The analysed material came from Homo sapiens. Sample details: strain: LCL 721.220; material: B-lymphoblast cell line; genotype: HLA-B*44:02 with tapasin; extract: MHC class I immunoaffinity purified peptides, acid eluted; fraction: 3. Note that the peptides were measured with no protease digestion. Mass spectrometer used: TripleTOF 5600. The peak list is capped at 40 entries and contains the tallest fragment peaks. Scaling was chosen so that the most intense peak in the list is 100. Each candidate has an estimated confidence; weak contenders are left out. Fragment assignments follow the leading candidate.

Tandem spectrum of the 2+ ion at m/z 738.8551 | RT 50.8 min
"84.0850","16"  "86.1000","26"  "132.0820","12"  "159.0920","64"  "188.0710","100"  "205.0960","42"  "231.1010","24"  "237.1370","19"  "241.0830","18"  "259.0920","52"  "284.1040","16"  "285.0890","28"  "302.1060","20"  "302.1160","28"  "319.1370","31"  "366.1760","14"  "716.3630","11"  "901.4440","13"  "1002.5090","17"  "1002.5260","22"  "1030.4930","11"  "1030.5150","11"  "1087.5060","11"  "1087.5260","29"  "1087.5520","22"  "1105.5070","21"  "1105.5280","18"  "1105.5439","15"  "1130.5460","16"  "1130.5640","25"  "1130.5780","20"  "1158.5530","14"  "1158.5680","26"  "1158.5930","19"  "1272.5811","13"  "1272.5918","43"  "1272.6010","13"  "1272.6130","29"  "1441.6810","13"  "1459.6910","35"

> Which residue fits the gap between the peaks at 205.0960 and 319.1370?
Spacing 114.0410 -> asparagine (N), residue mass 114.0429.

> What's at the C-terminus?
Tryptophan, written W.

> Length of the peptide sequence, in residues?
12 residues long.

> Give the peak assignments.
159.0920 -> Imm-W, 205.0960 -> y1, 231.1010 -> a2, 241.0830 -> b2-H2O, 259.0920 -> b2, 302.1160 -> y2-NH3, 319.1370 -> y2, 1002.5260 -> a8, 1030.5150 -> b8, 1087.5260 -> y9-H2O, 1087.5520 -> b9, 1105.5439 -> y9, 1130.5780 -> a10, 1158.5680 -> b10, 1272.6130 -> b11

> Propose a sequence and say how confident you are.
  EELPREYLGANW - 99%

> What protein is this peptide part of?
Nuclear pore complex protein Nup107 (NUP107, P57740), residues 476 to 487.